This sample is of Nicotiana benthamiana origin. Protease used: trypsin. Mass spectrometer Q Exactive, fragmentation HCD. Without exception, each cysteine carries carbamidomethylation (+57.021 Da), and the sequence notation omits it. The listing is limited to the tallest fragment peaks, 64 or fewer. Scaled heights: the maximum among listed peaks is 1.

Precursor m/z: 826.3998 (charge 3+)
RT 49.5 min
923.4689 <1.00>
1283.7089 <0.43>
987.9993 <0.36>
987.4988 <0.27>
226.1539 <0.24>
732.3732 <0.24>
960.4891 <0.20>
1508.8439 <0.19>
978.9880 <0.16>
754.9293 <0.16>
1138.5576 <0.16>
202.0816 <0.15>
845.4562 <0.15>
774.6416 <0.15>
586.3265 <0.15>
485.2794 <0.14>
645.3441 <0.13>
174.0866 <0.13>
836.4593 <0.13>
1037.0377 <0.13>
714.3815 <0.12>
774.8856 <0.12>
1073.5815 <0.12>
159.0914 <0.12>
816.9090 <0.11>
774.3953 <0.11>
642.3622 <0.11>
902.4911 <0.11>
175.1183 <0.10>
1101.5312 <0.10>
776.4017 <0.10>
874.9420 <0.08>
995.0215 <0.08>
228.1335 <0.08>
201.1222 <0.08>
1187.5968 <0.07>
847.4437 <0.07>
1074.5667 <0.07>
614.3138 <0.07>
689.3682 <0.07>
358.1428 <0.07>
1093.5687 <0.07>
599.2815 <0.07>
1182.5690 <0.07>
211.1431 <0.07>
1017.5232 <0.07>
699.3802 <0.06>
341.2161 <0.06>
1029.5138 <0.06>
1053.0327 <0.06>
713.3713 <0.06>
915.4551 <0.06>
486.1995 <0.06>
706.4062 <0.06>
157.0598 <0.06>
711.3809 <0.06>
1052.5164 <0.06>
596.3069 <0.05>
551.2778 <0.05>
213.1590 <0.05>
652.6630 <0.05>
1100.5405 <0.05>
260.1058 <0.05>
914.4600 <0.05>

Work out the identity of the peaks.
y1 175.12; y5 645.34; y6 732.37; y7 845.46; y8 960.49; y9 1073.58; y11 1283.71; y11^2+ 642.36; y12^2+ 706.41; y13 1508.84; y13^2+ 754.93; y14^2+ 836.46; y16^2+ 995.02; y19^2+ 1138.56; b2 202.08; y18-NH3^2+ 1101.53; a2 174.09; imm(W) 159.09

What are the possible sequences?
1. NSGDDWMYPKPLLDLSGWNLR: secure

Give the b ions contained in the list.
b2.